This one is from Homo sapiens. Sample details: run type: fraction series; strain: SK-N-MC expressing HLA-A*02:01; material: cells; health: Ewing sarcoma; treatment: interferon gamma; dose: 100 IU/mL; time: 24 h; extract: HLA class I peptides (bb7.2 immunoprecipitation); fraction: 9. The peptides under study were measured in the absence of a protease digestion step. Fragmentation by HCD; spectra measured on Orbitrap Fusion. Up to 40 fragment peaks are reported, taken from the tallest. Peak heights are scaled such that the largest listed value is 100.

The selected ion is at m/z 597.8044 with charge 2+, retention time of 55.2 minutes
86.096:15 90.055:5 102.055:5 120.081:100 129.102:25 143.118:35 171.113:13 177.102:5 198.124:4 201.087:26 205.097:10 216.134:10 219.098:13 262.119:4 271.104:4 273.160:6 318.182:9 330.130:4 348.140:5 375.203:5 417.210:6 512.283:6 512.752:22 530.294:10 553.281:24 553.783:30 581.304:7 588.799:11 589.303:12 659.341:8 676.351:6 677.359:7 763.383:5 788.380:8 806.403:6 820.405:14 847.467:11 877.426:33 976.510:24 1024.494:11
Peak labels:
m/z 86.096: imm(L/I)
m/z 90.055: y1+
m/z 102.055: imm(E)
m/z 120.081: imm(F)
m/z 143.118: a2+
m/z 171.113: b2+
m/z 177.102: internal-FG-CO
m/z 198.124: internal-SK-H2O
m/z 201.087: y2-H2O+
m/z 205.097: internal-FG
m/z 216.134: internal-SK
m/z 219.098: y2+
m/z 262.119: internal-FGG
m/z 318.182: b3+
m/z 330.130: y3-H2O+
m/z 348.140: y3+
m/z 375.203: b4+
m/z 512.752: y10++
m/z 553.281: b11++
m/z 553.783: b11++ isotope
m/z 588.799: precursor-H2O++
m/z 589.303: precursor-H2O++ isotope
m/z 676.351: y6+
m/z 763.383: y7+
m/z 820.405: y8+
m/z 847.467: b9+
m/z 877.426: y9+
m/z 976.510: b10+
m/z 1024.494: y10+
Rank 1: GLFGGSSKIEEA (very strong)
Theoretical neutral mass: 1193.5928 Da; Error: +1.2 ppm; Matched intensity: 84%; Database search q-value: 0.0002; Protein: Alpha-soluble NSF attachment protein (NAPA, P54920); Protein's organism: Homo sapiens; Neutral mass: 1193.594 Da; Order taken from the database: G1-L2, S7-I9